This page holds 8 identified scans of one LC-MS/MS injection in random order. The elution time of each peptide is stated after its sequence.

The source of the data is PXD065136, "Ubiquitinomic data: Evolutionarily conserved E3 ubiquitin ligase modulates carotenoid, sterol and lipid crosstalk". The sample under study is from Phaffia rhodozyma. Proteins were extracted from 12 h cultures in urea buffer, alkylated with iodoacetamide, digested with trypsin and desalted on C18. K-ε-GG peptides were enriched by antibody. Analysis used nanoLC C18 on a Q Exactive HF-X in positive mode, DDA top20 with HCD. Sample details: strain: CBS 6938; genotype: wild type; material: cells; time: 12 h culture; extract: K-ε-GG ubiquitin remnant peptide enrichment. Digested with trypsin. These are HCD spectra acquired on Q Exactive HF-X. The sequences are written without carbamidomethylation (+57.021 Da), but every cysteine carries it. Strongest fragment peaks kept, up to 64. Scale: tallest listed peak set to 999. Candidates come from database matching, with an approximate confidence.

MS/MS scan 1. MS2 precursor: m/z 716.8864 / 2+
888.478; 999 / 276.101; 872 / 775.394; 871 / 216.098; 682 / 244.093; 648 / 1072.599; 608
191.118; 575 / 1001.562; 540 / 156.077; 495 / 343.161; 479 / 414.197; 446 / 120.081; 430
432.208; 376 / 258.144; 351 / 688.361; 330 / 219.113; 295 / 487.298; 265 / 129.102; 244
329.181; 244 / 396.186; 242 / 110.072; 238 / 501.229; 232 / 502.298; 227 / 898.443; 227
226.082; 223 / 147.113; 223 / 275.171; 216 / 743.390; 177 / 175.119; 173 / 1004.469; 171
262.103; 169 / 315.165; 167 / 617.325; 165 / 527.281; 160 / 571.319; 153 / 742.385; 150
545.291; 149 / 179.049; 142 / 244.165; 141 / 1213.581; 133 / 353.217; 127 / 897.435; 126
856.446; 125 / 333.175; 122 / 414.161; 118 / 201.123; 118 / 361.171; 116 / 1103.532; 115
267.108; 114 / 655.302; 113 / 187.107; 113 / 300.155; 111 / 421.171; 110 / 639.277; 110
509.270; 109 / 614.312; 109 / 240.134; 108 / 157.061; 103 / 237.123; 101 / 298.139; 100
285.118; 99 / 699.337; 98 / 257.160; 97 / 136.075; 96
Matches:
  SSSVAIISADNIQK (confidence 99%)
Identified fragments:
129.102: y1-H2O
147.113: y1
157.061: b2-H2O
187.107: internal SV
201.123: internal IS
244.093: b3-H2O
257.160: y2-H2O
258.144: y2-NH3
262.103: b3
275.171: y2
333.175: a4
343.161: b4-H2O
361.171: b4
414.197: b5-H2O
432.208: b5
502.298: y4
527.281: b6-H2O
545.291: b6
617.325: y5
688.361: y6
775.394: y7
888.478: y8
1001.562: y9
1072.599: y10
Elution time: 57.2 minutes

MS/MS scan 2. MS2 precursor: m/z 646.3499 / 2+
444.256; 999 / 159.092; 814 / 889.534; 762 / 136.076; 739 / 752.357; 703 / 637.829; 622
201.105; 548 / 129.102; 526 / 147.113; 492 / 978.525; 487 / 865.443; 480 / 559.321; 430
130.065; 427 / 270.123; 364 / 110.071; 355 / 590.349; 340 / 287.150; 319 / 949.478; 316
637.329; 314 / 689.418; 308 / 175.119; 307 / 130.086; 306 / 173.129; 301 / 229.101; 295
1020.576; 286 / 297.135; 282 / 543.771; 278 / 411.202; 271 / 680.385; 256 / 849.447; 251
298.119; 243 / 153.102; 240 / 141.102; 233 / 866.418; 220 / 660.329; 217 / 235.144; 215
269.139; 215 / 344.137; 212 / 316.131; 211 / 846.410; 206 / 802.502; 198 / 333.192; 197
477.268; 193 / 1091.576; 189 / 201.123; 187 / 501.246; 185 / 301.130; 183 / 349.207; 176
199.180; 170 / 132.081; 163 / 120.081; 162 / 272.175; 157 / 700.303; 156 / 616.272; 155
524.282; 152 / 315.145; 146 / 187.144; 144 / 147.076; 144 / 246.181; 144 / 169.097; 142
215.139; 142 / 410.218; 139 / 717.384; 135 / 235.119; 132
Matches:
  SSPMSLVLQTTK (confidence 99%)
Identified fragments:
129.102: y1-H2O
130.086: y1-NH3
147.076: a2
147.113: y1
298.119: internal SPM-H2O
316.131: internal SPM
349.207: y3
477.268: y4
559.321: y10^2
590.349: y5
637.829: precursor-NH3^2
689.418: y6
802.502: y7
889.534: y8
1020.576: y9
Looks chimeric with: QWLIDNNYVK/2 at m/z 646.84, with y2 246.181, b2 315.145, y5 637.329, y6 752.357, y7 865.443, y8 978.525
Elution time: 80.4 minutes

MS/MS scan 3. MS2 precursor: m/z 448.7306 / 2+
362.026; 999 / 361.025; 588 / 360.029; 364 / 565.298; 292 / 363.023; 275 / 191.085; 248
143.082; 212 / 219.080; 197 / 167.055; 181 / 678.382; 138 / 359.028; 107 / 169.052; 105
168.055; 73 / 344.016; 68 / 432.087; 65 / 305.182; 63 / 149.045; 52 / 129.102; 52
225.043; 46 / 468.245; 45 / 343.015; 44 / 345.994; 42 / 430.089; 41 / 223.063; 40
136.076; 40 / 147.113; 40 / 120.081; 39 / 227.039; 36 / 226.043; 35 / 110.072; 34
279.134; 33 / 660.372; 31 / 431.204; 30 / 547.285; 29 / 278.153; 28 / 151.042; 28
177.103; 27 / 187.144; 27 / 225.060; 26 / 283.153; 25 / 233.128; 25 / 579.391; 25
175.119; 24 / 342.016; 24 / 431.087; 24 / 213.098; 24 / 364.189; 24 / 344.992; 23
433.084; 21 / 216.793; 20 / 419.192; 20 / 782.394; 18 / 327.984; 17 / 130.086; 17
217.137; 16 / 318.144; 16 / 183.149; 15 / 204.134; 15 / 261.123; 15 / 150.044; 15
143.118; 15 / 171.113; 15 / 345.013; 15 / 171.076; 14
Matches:
  SMLPYGTK (confidence 99%)
Identified fragments:
129.102: y1-H2O
130.086: y1-NH3
136.076: imm Y
147.113: y1
191.085: a2
219.080: b2
283.153: y5^2
305.182: y3
318.144: internal PYG
419.192: internal PYGT
468.245: y4
547.285: y5-H2O
565.298: y5
660.372: y6-H2O
678.382: y6
Elution time: 41.8 minutes

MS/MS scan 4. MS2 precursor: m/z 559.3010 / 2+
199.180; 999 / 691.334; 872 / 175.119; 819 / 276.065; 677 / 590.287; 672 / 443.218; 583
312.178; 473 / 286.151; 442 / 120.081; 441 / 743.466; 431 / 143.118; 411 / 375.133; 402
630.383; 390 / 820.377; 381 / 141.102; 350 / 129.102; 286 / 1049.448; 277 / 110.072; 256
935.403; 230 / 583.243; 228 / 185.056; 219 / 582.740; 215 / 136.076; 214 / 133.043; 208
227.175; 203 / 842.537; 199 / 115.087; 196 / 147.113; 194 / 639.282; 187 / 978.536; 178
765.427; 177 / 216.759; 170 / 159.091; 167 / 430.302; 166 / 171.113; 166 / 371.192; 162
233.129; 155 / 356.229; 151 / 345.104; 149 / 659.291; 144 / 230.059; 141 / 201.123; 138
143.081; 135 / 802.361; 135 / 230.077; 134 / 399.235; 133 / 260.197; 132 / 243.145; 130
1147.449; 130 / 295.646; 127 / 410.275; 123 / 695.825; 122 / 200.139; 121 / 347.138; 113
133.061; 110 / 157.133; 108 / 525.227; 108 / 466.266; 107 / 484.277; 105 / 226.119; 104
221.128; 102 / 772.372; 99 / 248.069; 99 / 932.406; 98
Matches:
  CDVIAEGIIK (confidence 99%)
Identified fragments:
129.102: y1-H2O
133.043: a1
147.113: y1
248.069: a2
260.197: y2
276.065: b2
347.138: a3
375.133: b3
430.302: y4
630.383: y6
743.466: y7
842.537: y8
Elution time: 66.4 minutes

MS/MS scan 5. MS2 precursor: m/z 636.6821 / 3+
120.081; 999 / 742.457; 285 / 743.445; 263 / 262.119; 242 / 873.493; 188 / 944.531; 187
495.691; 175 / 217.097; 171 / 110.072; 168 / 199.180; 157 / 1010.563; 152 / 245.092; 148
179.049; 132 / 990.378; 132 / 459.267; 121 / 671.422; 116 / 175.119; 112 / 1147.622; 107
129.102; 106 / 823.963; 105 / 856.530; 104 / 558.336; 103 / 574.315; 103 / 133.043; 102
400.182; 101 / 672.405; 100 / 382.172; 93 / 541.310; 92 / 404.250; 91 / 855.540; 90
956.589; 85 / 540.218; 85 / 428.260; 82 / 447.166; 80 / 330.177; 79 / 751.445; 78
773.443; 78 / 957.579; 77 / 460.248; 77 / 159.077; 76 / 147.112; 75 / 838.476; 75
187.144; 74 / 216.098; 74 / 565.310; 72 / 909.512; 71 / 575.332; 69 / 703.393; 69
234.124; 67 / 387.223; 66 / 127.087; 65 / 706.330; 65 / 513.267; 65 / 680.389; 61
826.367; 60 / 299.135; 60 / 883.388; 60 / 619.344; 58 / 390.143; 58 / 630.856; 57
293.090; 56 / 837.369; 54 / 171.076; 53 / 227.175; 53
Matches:
  FNTSVVIHTASPIHGLSK (confidence 99%)
Identified fragments:
110.072: imm H
120.081: imm F
129.102: y1-H2O
147.112: y1
234.124: a2
245.092: b2-NH3
262.119: b2
387.223: y4-NH3
404.250: y4
541.310: y5
565.310: y11-H2O^2
574.315: y11^2
630.856: y12^2
680.389: y13^2
751.445: y7
773.443: y15^2
823.963: y16^2
838.476: y8
909.512: y9
1010.563: y10
1147.622: y11
Looks chimeric with: TGGTTIALVGQVR/2 at m/z 636.87, with b2 159.077, y1 175.119, b3 216.098, y4 459.267, y5 558.336, y6 671.422, y7 742.457, y8 855.540, y9 956.589
Elution time: 67.2 minutes

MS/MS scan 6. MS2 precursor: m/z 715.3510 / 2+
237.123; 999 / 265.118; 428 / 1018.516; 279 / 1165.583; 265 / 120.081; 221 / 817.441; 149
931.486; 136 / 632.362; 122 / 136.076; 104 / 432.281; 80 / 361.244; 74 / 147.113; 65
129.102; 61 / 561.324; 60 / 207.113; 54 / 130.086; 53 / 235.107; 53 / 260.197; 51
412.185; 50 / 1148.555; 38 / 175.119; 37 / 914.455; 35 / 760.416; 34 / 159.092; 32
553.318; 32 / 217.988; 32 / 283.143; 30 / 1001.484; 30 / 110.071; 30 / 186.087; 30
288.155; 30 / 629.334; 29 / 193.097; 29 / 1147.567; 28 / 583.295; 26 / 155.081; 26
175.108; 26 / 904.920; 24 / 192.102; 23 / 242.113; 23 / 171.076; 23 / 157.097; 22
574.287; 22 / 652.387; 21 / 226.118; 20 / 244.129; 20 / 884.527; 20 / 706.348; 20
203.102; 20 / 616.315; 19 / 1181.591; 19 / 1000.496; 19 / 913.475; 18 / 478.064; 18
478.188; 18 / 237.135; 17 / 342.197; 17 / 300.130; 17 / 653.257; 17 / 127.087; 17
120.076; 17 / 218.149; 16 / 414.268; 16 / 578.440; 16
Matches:
  TYFSNGQAEATLK (confidence 99%)
Identified fragments:
120.081: imm F
129.102: y1-H2O
130.086: y1-NH3
136.076: imm Y
147.113: y1
186.087: internal GQ
207.113: internal FS-CO
235.107: internal FS
237.123: a2
260.197: y2
265.118: b2
300.130: internal NGQ
361.244: y3
412.185: b3
414.268: y4-H2O
432.281: y4
561.324: y5
574.287: y11-H2O^2
583.295: y11^2
632.362: y6
653.257: b6-NH3
706.348: precursor-H2O^2
760.416: y7
817.441: y8
913.475: y9-H2O
914.455: y9-NH3
931.486: y9
1000.496: y10-H2O
1001.484: y10-NH3
1018.516: y10
1147.567: y11-H2O
1148.555: y11-NH3
1165.583: y11
Elution time: 53.1 minutes

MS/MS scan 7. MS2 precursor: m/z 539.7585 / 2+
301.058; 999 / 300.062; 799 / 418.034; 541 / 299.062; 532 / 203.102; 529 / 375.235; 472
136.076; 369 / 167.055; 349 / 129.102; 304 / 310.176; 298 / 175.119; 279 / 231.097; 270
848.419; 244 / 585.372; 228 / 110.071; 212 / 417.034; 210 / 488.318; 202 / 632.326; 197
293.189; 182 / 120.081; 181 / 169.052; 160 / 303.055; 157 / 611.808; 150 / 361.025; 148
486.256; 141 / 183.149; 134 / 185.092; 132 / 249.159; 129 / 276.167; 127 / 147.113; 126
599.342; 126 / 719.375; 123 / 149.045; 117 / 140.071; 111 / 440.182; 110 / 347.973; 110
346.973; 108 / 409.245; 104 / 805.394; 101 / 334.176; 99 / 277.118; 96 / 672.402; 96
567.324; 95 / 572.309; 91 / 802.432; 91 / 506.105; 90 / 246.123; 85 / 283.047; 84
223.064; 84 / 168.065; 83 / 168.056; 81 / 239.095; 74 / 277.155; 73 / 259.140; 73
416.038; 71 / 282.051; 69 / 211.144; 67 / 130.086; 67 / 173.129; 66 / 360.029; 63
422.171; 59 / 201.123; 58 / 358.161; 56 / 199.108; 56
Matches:
  TEEFYVYK (confidence 99%)
Identified fragments:
120.081: imm F
129.102: y1-H2O
130.086: y1-NH3
136.076: imm Y
147.113: y1
203.102: a2
231.097: b2
310.176: y2
409.245: y3
422.171: internal EFY-H2O
440.182: internal EFY
572.309: y4
719.375: y5
848.419: y6
Elution time: 57.2 minutes

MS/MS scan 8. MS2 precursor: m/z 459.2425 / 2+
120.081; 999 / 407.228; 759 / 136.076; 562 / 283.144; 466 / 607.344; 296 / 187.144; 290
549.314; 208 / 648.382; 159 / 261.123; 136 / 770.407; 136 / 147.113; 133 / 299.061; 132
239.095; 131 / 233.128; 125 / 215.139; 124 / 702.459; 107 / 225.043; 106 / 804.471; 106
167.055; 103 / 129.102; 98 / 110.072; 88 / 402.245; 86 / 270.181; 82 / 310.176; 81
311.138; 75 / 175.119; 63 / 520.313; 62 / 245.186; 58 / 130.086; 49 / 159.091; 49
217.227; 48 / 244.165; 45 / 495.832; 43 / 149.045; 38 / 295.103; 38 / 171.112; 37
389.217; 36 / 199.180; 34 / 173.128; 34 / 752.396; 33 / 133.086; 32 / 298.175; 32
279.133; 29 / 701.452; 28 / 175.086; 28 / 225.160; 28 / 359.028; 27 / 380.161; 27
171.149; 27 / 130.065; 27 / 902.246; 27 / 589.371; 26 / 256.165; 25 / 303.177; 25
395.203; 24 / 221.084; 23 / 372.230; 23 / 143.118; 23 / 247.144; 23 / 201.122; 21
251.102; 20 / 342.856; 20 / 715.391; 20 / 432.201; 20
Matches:
  FYSLPYK (confidence 99%)
Identified fragments:
120.081: imm F
129.102: y1-H2O
130.086: y1-NH3
136.076: imm Y
147.113: y1
173.128: internal SL-CO
201.122: internal SL
233.128: internal PY-CO
251.102: internal YS
261.123: internal PY
283.144: a2
298.175: internal SLP
310.176: y2
311.138: b2
380.161: b3-H2O
389.217: y3-H2O
407.228: y3
520.313: y4
607.344: y5
752.396: y6-H2O
770.407: y6
Looks chimeric with: LGVVFVAGR/2 at m/z 459.28, with b2 171.112, y1 175.119, b3 270.181, y3 303.177, y4 402.245, y5 549.314, y6 648.382, y8 804.471
Elution time: 65.5 minutes